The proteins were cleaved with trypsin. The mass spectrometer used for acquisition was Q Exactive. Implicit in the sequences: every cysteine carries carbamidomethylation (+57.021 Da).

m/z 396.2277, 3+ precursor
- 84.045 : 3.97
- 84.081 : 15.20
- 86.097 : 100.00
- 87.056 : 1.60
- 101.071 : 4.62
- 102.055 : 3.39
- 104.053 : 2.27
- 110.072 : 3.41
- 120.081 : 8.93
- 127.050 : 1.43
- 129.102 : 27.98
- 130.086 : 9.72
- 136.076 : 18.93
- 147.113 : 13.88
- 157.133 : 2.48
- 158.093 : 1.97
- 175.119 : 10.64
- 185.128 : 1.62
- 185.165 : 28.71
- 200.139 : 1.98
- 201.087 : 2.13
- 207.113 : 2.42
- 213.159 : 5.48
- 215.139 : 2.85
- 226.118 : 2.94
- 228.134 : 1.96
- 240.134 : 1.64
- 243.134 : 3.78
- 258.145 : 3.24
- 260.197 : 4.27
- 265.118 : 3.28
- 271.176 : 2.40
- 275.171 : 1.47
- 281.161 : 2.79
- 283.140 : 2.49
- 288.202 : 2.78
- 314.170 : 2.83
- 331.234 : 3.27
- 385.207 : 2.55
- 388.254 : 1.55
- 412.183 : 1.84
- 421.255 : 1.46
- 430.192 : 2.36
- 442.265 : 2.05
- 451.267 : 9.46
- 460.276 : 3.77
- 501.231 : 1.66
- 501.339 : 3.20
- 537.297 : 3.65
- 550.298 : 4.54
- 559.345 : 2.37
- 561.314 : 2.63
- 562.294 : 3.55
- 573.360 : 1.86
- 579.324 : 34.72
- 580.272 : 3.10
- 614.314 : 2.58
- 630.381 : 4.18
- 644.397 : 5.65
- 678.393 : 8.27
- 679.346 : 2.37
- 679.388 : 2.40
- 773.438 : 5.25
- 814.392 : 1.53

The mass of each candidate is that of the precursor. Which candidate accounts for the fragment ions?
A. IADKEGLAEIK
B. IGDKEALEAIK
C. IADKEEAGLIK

Candidate B.

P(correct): 0.99
What each peak is: 147.113 y1+; 260.197 y2+; 331.234 y3+; 460.276 y4+; 573.360 y5+; 644.397 y6+; 773.438 y7+; 451.267 y8++; 537.297 y10++; 614.314 b6+; 129.102 y1-H2O+; 130.086 y1-NH3+; 442.265 y4-H2O+; 258.145 a3+; 314.170 EAL internal; 385.207 ALEA internal; 430.192 GDKE internal; 84.045 E-H2O immonium; 84.081 K-NH3 immonium; 86.097 L/I immonium; 102.055 E immonium